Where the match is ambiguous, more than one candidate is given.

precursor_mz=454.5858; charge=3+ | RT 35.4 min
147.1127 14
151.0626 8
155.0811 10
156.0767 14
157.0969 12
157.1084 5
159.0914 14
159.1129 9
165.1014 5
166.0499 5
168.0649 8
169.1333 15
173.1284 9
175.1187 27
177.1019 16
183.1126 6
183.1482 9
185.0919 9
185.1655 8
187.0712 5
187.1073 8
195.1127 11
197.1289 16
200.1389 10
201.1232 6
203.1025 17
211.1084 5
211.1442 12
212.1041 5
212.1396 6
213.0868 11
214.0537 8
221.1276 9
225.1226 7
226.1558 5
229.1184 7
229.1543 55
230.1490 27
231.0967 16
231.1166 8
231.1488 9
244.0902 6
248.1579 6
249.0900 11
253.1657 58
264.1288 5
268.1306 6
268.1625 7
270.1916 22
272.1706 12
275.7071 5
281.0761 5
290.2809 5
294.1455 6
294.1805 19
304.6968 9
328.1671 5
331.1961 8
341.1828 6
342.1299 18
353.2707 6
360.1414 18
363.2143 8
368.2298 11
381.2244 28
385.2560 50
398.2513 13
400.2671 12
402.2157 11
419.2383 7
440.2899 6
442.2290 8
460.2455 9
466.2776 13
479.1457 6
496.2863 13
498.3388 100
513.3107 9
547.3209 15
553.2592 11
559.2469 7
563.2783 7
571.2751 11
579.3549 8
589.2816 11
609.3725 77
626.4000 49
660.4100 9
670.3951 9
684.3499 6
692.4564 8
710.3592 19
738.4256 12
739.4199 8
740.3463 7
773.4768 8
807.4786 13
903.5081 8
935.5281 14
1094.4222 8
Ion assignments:
- b3-H2O++, 157.0969
- y2-H2O, 211.1442
- b2-H2O, 212.1396
- y2, 229.1543
- b2, 230.1490
- b3, 331.1961
- int(TEE-H2O), 342.1299
- int(TEE), 360.1414
- y3-NH3, 368.2298
- y3, 385.2560
- int(QLR), 398.2513
- b4-H2O, 442.2290
- b4, 460.2455
- y4, 498.3388
- b5-H2O, 571.2751
- b5, 589.2816
- y5-NH3, 609.3725
- y5, 626.4000
- y6, 773.4768
Best match: TKTEEFQLRPL 99%
Elemental formula: C61H100N16O19; Calculated mass: 1360.7351 Da; Intensity explained: 37%; Bonds covered: 8 of 10; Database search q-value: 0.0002; From protein: Omega-hydroxypalmitate O-feruloyl transferase (MMYC01_204046, A0A175VTY6); Position in protein: 2-12; Organism: Madurella mycetomatis; Measured neutral mass: 1360.736 Da; Termini: one end was not made by the enzyme; Order not fixed by the main ion series: T1-K2, P10-L11

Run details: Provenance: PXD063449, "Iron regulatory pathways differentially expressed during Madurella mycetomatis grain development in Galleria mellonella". Material from Madurella mycetomatis was analysed. Experimental condition: strain: MM55; material: mycelia; treatment: iron limitation; time: 7 days; medium: iron-deplete yeast nitrogen base with glucose and glutamine, pH 6.5; extract: SDS lysate, FASP tryptic digest. The digestion used trypsin. The fragmentation method was HCD, and the measurements were made on Q Exactive.